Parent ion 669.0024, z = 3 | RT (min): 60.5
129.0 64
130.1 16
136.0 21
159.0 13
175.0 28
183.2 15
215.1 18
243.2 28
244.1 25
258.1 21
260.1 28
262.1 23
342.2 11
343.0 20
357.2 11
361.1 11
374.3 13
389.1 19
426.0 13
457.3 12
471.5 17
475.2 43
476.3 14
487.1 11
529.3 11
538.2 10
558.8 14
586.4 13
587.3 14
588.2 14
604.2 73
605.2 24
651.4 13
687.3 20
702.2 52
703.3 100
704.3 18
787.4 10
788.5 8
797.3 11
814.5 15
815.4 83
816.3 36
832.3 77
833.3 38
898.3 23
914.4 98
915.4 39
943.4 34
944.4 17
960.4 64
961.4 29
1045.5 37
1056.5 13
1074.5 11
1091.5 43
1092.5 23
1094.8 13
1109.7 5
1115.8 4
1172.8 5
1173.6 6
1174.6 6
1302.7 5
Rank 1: KVEETDLVMQEVENVSR
Match confidence: high, 99%
Calculated monoisotopic mass: 2003.9834 Da
Precursor mass error: +1.0 ppm
Backbone bonds with an ion: 12 of 16
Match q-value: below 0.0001
Residues whose order the peaks leave open: K1-E3, E4-D6
Explained peaks: 175.0 (y(1) +R); 262.1 (y(2) +S); 361.1 (y(3) +V); 475.2 (y(4) +N); 604.2 (y(5) +E); 703.3 (y(6) +V); 832.3 (y(7) +E); 960.4 (y(8) +Q); 1091.5 (y(9) +M); 357.2 (b(3) +KVE); 702.2 (b(6) +ETD); 815.4 (b(7) +L); 914.4 (b(8) +V); 1045.5 (b(9) +M); 1173.6 (b(10) +Q); 1302.7 (b(11) +E); 797.3 (b(7)-H2O); 787.4 (a(7)); 476.3 (y(4) isotope); 605.2 (y(5) isotope); 704.3 (y(6) isotope); 816.3 (b(7) isotope); 833.3 (y(7) isotope); 915.4 (b(8) isotope); 961.4 (y(8) isotope); 1092.5 (y(9) isotope)

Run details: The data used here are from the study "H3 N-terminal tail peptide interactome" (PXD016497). The sample comes from Xenopus laevis. Conditions of this sample: material: egg extract; extract: biotinylated H3.3 N-terminal tail peptide pull-down, streptavidin beads. Proteins were digested with trypsin. Measured on Orbitrap Fusion (HCD). Fragment tolerance: 0.5 m/z.